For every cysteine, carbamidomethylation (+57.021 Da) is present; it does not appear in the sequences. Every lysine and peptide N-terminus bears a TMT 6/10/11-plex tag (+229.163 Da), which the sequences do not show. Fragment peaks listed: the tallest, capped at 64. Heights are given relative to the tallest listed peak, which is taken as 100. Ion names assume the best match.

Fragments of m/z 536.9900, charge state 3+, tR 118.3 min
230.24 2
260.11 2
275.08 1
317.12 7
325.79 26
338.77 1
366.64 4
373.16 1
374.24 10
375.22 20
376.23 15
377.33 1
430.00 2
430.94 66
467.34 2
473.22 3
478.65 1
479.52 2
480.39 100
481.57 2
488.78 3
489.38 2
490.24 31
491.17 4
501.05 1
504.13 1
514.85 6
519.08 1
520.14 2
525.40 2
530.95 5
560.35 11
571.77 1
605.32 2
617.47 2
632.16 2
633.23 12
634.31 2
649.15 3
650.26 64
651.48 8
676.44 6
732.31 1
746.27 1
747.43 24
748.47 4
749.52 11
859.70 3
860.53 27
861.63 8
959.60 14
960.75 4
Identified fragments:
| m/z | ion |
|---|---|
| 376.23 | y1 +K |
| 490.24 | y2 +N |
| 650.26 | y3 +C |
| 325.79 | y3++ |
| 749.52 | y4 +V |
| 375.22 | y4++ |
| 676.44 | b4 |
| 747.43 | b5 +A |
| 374.24 | b5++ |
| 860.53 | b6 +L |
| 430.94 | b6++ |
| 959.60 | b7 +V |
| 480.39 | b7++ |
| 560.35 | b8++ +C |
| 617.47 | b9++ +N |
| 473.22 | y2-NH3 |
| 633.23 | y3-NH3 |
| 530.95 | p-H2O+++ |
| 377.33 | y1 isotope |
| 491.17 | y2 isotope |
| 634.31 | y3-NH3 isotope |
| 748.47 | b5 isotope |
| 861.63 | b6 isotope |
| 960.75 | b7 isotope |
Peptide candidates: {"YLVAALVCNK": "very high"}
Elemental formula: C68[13C]8H127N15[15N]2O18S; Calculated monoisotopic mass: 1607.9475 Da; Precursor mass error: +0.4 ppm; Backbone bonds with an ion: 6 of 9; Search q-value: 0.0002; Organism: Paratrimastix pyriformis; Measured neutral mass: 1607.948 Da; Stretches of unproven order: Y1-A4

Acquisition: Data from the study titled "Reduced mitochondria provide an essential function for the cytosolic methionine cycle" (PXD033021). The sample was sourced from Paratrimastix pyriformis. Differential centrifugation fractions (9 pellets plus cytosol); SP3 trypsin digestion; TMT10plex labelling; pooled and high-pH reversed-phase fractionated into 8 fractions; nanoLC on 50 cm EASY-Spray column, Orbitrap Fusion SPS-MS3. Conditions of this sample: material: cells; tmt channels: differential centrifugation subcellular fractions (LOPIT). Cleaved with trypsin. MS2 spectra: CID, acquired on Orbitrap Fusion. Fragments were measured at unit resolution, so match them within 0.5 m/z.